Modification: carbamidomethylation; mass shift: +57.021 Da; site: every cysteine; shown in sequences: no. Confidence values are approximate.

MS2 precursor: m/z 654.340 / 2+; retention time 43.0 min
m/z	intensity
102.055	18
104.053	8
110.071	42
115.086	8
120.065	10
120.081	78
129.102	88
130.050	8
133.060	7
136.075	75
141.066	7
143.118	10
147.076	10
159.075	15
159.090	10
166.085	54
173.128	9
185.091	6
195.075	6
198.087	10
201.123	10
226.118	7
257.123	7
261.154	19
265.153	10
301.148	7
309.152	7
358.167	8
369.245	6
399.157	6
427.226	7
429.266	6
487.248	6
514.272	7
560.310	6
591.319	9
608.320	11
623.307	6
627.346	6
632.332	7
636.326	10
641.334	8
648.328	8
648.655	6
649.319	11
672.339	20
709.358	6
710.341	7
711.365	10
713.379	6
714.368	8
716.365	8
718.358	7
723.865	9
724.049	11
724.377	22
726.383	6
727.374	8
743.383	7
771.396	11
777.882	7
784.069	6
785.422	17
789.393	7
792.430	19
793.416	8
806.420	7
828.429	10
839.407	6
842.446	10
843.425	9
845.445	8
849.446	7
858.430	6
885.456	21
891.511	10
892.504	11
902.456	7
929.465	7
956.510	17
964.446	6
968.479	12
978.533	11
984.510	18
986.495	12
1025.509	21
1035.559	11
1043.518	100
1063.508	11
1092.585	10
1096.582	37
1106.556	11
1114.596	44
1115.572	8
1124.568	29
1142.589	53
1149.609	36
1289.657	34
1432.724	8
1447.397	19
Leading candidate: GTGGGSVRIGSGGVF, almost certain, 99%
Mods: none | Elemental formula: C55H90N18O19 | Calculated mass: 1306.6630 Da | Cleavages seen: 13 of 14 | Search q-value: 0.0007 | Taxon: Mus musculus | Neutral mass: 1306.665 Da | Order not shown by the fragments: G1-T2
Identified fragments:
* 120.081 = immonium F
* 141.066 = b2-H2O
* 159.075 = b2
* 166.085 = y1
* 198.087 = b3-H2O
* 265.153 = y2
* 301.148 = internal-GGSV
* 399.157 = b6-H2O
* 636.326 = y7
* 672.339 = b8
* 785.422 = b9
* 792.430 = y8
* 842.446 = b10
* 891.511 = y9
* 929.465 = b11
* 968.479 = b12-H2O
* 978.533 = y10
* 986.495 = b12
* 1025.509 = b13-H2O
* 1035.559 = y11
* 1043.518 = b13
* 1092.585 = y12
* 1114.596 = a14
* 1124.568 = b14-H2O
* 1142.589 = b14
* 1149.609 = y13

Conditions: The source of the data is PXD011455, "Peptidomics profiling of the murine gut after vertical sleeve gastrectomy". Organism: Mus musculus. Which protease was used? None; the peptides were measured undigested. Instrument for these spectra: Q Exactive.